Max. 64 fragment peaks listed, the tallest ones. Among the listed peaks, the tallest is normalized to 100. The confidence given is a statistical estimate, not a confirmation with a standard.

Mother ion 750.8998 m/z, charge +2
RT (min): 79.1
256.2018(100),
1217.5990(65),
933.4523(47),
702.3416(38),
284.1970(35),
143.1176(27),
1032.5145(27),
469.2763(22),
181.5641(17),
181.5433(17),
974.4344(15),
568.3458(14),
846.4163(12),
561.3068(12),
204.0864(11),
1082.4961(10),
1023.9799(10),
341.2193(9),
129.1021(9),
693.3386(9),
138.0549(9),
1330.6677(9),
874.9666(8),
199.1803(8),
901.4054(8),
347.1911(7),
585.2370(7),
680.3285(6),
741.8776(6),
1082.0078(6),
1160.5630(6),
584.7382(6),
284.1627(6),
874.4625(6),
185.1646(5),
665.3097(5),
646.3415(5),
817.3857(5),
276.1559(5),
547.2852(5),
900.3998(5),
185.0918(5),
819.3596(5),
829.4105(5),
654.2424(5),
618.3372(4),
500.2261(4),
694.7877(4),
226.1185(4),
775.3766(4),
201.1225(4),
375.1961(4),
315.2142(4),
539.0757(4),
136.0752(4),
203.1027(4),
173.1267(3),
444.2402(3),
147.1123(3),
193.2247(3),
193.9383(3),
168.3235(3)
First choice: (+57.02)-LLGQVSAEDLAAEK (0.80) or another sequence or form (0.20)
Measured neutral mass: 1499.785 Da
Peak identities: 256.20: a2 | 1217.60: y12 | 933.45: y9 | 284.20: b2 | 143.12: a1 | 1032.51: y10 | 469.28: b4 | 568.35: b5 | 846.42: y8 | 341.22: b3 | 129.10: y1-H2O | 1330.67: y13 | 347.19: y3 | 1160.56: y11 | 646.34: y6 | 276.16: y2 | 775.38: y7 | 147.11: y1

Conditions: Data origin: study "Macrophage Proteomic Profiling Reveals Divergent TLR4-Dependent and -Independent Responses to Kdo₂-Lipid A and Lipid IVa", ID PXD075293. Sample origin: Mus musculus. Conditions of this sample: strain: immortalized bone-marrow-derived macrophages (iBMDM); material: cells; genotype: wild type; treatment: Pam3CSK4 priming then transfected Kdo2-lipid A (double stimulation); time: 6 h priming then 24 h transfection. Protease: trypsin. MS2 spectra: HCD, acquired on LTQ Orbitrap Elite.